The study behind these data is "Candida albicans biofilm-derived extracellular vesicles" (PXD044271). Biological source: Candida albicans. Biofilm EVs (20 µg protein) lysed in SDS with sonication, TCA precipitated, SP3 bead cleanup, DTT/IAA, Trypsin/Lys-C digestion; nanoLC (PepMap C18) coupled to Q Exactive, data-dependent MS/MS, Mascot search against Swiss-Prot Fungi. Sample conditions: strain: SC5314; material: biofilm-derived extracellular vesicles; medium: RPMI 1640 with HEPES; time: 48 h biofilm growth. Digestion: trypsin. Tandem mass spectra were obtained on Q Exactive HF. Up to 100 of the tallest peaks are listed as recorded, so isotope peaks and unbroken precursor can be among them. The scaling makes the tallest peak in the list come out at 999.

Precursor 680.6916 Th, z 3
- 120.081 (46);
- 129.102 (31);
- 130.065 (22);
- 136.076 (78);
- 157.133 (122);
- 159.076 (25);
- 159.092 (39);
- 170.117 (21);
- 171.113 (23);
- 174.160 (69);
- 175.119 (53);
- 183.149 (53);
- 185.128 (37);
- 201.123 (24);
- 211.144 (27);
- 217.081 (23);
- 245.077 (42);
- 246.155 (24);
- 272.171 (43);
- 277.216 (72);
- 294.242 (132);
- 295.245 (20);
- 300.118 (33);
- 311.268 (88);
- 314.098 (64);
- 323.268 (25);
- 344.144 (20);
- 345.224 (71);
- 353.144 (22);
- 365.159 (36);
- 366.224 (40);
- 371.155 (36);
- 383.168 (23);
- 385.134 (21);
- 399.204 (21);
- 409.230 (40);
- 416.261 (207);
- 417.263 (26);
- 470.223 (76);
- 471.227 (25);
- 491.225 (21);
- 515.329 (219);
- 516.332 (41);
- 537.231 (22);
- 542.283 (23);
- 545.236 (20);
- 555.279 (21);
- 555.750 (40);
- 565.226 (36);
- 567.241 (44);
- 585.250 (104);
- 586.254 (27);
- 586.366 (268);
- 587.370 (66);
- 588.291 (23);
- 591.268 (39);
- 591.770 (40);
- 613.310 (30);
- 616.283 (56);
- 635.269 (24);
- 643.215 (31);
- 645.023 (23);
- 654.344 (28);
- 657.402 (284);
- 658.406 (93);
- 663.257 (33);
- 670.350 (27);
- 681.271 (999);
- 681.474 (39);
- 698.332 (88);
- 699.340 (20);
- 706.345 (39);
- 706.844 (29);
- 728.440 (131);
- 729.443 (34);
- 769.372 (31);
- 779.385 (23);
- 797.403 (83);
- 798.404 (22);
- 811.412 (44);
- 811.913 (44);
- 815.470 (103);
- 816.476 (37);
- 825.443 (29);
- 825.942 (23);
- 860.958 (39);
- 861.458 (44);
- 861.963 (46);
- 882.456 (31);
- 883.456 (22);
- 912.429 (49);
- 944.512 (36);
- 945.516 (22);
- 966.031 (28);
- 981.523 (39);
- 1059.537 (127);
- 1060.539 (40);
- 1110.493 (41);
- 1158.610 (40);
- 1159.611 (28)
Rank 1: ALPDSAVDLVDESAAAVAVAR
ID confidence: 99%
Chemical formula: C87H146N24O32 | Error: -0.3 ppm | Share of listed intensity explained: 46% | Taxon: Candida albicans | Observed mass: 2039.053 Da | Stretches of unproven order: A1-L2, P3-A6
Assigned peaks:
ion	m/z
a2	157.133
int SA	159.076
int AV	171.113
y1	175.119
int LP-CO	183.149
b2	185.128
int LP	211.144
int ES	217.081
int DE	245.077
y2	246.155
int PDS	300.118
int VDE	344.144
y3	345.224
int PDSA	371.155
y4	416.261
y4 13C	417.263
int PDSAV	470.223
int PDSAV 13C	471.227
y5	515.329
y5 13C	516.332
b6	555.279
int PDSAVD	585.250
int PDSAVD 13C	586.254
y6	586.366
y6 13C	587.370
b7	654.344
y7	657.402
y7 13C	658.406
y8	728.440
y8 13C	729.443
b8	769.372
y9	815.470
y9 13C	816.476
b9	882.456
b9 13C	883.456
y10	944.512
y10 13C	945.516
b10	981.523
y11	1059.537
y11 13C	1060.539
y12	1158.610
y12 13C	1159.611